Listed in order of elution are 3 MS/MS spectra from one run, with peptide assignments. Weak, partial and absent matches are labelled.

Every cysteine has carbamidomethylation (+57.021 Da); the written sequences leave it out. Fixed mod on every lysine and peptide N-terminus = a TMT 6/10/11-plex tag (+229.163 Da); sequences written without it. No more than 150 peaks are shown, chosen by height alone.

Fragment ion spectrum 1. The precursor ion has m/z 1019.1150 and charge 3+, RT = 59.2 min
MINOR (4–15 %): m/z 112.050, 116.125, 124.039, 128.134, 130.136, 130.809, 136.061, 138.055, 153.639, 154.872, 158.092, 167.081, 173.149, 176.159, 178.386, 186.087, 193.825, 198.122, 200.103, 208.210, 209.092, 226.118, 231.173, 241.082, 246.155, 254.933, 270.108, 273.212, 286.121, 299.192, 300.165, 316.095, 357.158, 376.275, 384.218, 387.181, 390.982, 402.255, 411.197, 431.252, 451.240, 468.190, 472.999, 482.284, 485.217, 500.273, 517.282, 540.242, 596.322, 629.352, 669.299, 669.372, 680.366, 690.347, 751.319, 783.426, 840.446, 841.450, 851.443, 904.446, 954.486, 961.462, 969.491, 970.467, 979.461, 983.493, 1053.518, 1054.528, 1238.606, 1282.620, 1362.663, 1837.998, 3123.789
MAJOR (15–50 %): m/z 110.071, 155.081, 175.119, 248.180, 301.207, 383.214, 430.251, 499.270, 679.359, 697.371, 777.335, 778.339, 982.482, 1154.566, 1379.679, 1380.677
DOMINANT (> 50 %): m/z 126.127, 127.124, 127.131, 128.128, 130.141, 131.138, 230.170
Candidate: AESPT[+79.9663]PGMAQGM[+15.9949]EPGAGQEGAM[+15.9949]FVHAR
Estimated probability: 0.99
Ion assignments:
- 127.13: tag reporter
- 130.14: tag reporter
- 127.12: tag reporter
- 126.13: tag reporter
- 230.17: cleaved tag
- 131.14: tag reporter
- 128.13: tag reporter
- 499.27: b3-18
- 777.34: b5-18
- 175.12: y1
- 1379.68: y14-64
- 383.21: y3
- 697.37: b5-98
- 301.21: b1
- 1154.57: y11-64
- 1380.68: y14-64 isotope
- 110.07: H immonium
- 430.25: b2
- 982.48: b8-98
- 778.34: b5-18 isotope
- 969.49: y9-64
- 840.45: y8-64
- 629.35: y5
- 273.21: a1
- 286.12: int(PGM)
- 851.44: b7-98
- 226.12: int(PGA)
- 482.28: y4
- 841.45: y8-64 isotope
- 1053.52: b9-98
- 596.32: b4-18
- 411.20: int(PGAGQ)
- 246.16: y2
- 402.26: a2
- 357.16: int(PGMA)
- 983.49: b8-98 isotope
- 500.27: b3-18 isotope
- 158.09: y1-17
- 1238.61: b11-98
- 384.22: y3 isotope
- 130.14: tag reporter
- 1054.53: b9-98 isotope
- 904.45: y8
- 186.09: int(GAG)
- 540.24: int(PGAGQE)
- 517.28: b3
- 485.22: int(PGMAQ)
- 783.43: y7-64
- 128.13: tag reporter
- 231.17: cleaved tag isotope
- 431.25: b2 isotope

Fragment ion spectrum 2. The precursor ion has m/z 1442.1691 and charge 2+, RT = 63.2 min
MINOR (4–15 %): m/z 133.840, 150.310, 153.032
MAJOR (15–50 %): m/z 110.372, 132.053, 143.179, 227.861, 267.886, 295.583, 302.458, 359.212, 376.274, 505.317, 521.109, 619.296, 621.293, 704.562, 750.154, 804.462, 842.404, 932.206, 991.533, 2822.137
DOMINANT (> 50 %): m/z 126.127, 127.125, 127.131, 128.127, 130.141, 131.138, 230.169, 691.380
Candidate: EMEHNTVCAAGTS[+79.9663]PVGEIGEEK
Estimated probability: 0.40
Not ruled out: EMEHNT[+79.9663]VCAAGTSPVGEIGEEK - 0.30; EMEHNTVCAAGT[+79.9663]SPVGEIGEEK - 0.20
Ion assignments (top candidate):
- 127.13: tag reporter
- 127.13: tag reporter
- 131.14: tag reporter
- 230.17: cleaved tag
- 130.14: tag reporter
- 126.13: tag reporter
- 691.38: y4
- 128.13: tag reporter
- 619.30: b3
- 376.27: y1
- 505.32: y2
- 804.46: y5
- 359.21: b1

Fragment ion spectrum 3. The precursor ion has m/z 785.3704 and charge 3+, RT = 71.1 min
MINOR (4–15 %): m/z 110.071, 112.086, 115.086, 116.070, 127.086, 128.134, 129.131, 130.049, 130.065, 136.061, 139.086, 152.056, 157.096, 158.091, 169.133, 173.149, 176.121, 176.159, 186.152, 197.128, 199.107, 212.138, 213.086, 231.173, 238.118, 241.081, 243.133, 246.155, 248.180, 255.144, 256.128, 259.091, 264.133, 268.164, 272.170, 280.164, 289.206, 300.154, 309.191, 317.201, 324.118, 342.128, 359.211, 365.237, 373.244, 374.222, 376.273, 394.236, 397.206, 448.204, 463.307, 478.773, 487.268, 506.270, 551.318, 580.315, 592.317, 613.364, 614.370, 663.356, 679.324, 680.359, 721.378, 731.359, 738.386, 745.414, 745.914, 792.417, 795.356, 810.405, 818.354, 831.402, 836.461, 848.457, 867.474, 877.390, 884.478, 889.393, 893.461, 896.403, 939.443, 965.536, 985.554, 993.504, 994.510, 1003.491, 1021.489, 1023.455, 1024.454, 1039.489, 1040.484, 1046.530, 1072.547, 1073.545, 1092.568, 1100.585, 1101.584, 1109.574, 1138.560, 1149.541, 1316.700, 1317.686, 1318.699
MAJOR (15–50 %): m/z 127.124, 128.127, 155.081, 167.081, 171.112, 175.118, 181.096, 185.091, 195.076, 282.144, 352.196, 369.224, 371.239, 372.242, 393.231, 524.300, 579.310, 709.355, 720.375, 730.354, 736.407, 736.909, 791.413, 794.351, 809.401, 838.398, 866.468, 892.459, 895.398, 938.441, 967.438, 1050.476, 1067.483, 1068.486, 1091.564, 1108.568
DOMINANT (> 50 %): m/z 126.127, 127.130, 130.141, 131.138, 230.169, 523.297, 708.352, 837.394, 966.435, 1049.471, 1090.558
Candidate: YWEEETVPTTAGAS[+79.9663]PGPPR
Estimated probability: 0.99
Ion assignments:
- 523.30: y5
- 127.13: tag reporter
- 230.17: cleaved tag
- 1049.47: b6-18
- 708.35: b3
- 131.14: tag reporter
- 126.13: tag reporter
- 966.44: b5
- 1090.56: y12-98
- 837.39: b4
- 130.14: tag reporter
- 127.12: tag reporter
- 128.13: tag reporter
- 393.23: b1
- 720.38: y8-98
- 175.12: y1
- 1091.56: y12-98 isotope
- 579.31: b2
- 1067.48: b6
- 1050.48: b6-18 isotope
- 967.44: b5 isotope
- 791.41: y9-98
- 838.40: b4 isotope
- 155.08: int(PG)
- 524.30: y5 isotope
- 171.11: int(PT-28)
- 369.22: y3
- 892.46: y10-98
- 709.36: b3 isotope
- 181.10: int(PT-18)
- 1068.49: b6 isotope
- 938.44: a5
- 352.20: y3-17
- 809.40: a4
- 282.14: int(PTT-18)
- 241.08: int(EE-18)
- 551.32: a2
- 199.11: int(PT)
- 1039.49: a6
- 993.50: y11-98
- 365.24: a1
- 792.42: y9-98 isotope
- 939.44: a5 isotope
- 680.36: a3
- 721.38: y8-98 isotope
- 506.27: y5-17
- 580.32: b2 isotope
- 893.46: y10-98 isotope
- 592.32: y6-98
- 663.36: y7-98
- 231.17: cleaved tag isotope
- 394.24: b1 isotope
- 259.09: int(EE)
- 128.13: tag reporter
- 994.51: y11-98 isotope
- 810.41: a4 isotope
- 112.09: R-17 immonium
- 176.12: y1 isotope
- 158.09: y1-17
- 197.13: int(VP)
- 127.09: int(PG-28)
- 129.13: tag reporter
- 255.14: y2-17
- 889.39: y9
- 169.13: int(VP-28)
- 1040.48: a6 isotope
- 300.15: int(PTT)
- 272.17: y2
- 818.35: y8
- 1092.57: y12-98 2nd isotope

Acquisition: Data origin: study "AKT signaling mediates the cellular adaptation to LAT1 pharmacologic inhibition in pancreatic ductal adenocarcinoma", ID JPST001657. Taxonomy: Homo sapiens. Protein cleavage by trypsin. MS used: Q Exactive.